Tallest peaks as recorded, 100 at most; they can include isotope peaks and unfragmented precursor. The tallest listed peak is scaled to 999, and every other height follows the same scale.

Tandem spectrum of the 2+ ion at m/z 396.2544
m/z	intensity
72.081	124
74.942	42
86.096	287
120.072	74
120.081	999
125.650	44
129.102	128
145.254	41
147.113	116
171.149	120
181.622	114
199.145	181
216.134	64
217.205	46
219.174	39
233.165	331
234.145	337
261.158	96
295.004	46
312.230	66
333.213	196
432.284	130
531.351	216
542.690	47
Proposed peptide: FLVVVSK
Est. probability: 98%
PTMs: none; Backbone bonds with an ion: 5 of 6; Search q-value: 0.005; Order not fixed by the main ion series: F1-L2
Marked peaks:
* 72.081 = immonium V
* 86.096 = immonium L/I
* 120.081 = immonium F
* 129.102 = y1-H2O
* 147.113 = y1
* 171.149 = int VV-CO
* 199.145 = int VV
* 216.134 = y2-H2O
* 233.165 = a2
* 234.145 = y2
* 261.158 = b2
* 312.230 = int LVV
* 333.213 = y3
* 432.284 = y4
* 531.351 = y5

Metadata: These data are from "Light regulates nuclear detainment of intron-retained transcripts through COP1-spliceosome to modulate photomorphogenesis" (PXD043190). Source organism: Arabidopsis thaliana. Recorded for this sample: genotype: DCS3 overexpression (HA tag); treatment: immunoprecipitation bait DCS3 (HA tag). Peptides were generated by digestion with trypsin. Instrument and fragmentation method: Orbitrap Fusion, HCD.